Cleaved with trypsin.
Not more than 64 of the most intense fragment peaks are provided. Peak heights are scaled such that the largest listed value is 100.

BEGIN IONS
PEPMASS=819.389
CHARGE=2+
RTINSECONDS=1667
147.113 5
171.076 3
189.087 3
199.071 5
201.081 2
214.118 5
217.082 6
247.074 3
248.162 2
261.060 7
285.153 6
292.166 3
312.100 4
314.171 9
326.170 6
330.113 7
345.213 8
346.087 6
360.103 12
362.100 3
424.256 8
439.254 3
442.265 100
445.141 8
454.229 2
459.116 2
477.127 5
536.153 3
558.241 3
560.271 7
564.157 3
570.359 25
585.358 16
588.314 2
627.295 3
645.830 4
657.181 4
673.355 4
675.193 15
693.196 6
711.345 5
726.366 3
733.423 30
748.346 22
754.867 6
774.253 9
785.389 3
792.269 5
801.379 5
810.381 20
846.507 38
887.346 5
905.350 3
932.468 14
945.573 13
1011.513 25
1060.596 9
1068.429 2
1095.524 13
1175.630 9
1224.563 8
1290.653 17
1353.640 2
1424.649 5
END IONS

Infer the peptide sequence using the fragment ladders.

The precursor sits at m/z 819.389 with charge 2+, so the neutral mass is 1636.763 Da.

y fragments, read from the C-terminus, starting with one water and one proton (19.018):
y1 147.113: +128.095 = K
y2 248.162: +101.049 = T
y3 345.213: +97.051 = P
y4 442.265: +97.052 = P
y5 570.359: +128.094 = K
y6 733.423: +163.064 = Y
y7 846.507: +113.084 = L/I
y8 945.573: +99.066 = V
y9 1060.596: +115.023 = D
y10 1175.630: +115.034 = D
y11 1290.653: +115.023 = D
Interval from the last y ion to the full peptide (MH+): 347.12 = an open gap

b ladder from the N-terminus, baseline proton = 1.007:
b2 217.082: +216.075 = a gap that may be C + L/I, or D + T, or E + S (this step gives no order)
b? 693.196: +476.114 = an open gap
b? 792.269: +99.073 = V
b? 905.350: +113.081 = L/I

The complement of y 1290.653 lies 131.04 from b 217.082: M

Partial sequence: (216.075 Da)MDDDVLYKPPTK. Leu and Ile weigh the same, so both are written L.

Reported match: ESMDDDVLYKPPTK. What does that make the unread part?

216.075 = ES (calculated 216.075)
The whole peptide comes to 1636.765 Da, against 1636.763 measured.

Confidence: high
Annotated peaks: 147.113 (y1) | 189.087 (a2) | 199.071 (b2-H2O) | 217.082 (b2) | 247.074 (int MD) | 248.162 (y2) | 292.166 (int YK) | 330.113 (b3-H2O) | 345.213 (y3) | 346.087 (int DDD) | 362.100 (int MDD) | 424.256 (y4-H2O) | 442.265 (y4) | 445.141 (b4-H2O) | 477.127 (int MDDD) | 570.359 (y5) | 588.314 (y10++) | 645.830 (y11++) | 675.193 (b6-H2O) | 693.196 (b6) | 711.345 (y12++) | 733.423 (y6) | 754.867 (y13++) | 774.253 (b7-H2O) | 792.269 (b7) | 810.381 (prec-H2O++) | 846.507 (y7) | 887.346 (b8-H2O) | 905.350 (b8) | 945.573 (y8) | 1060.596 (y9) | 1175.630 (y10) | 1290.653 (y11)